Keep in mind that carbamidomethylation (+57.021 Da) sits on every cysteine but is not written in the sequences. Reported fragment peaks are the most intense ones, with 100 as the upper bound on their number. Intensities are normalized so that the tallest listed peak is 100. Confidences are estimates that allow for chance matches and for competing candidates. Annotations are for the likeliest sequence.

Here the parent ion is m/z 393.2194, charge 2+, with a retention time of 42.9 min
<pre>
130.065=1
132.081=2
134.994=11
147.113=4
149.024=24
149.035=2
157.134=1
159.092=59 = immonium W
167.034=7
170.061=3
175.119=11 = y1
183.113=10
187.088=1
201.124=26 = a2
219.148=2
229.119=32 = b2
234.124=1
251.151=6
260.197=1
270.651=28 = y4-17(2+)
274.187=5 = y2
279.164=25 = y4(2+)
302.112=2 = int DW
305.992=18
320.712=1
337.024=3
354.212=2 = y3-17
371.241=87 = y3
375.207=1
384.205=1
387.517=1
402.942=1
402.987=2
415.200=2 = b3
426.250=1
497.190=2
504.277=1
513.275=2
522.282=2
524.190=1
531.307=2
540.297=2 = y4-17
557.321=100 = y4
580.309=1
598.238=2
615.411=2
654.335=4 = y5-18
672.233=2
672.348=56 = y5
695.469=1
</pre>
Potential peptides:
1) LDWPVR - very high
Molecular formula: C37H56N10O9
Monoisotopic mass: 784.4232 Da
Mass error: +1.4 ppm
Explained intensity: 78%

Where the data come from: The sample comes from Homo sapiens. Protease used: trypsin. Precursor fragmentation: HCD.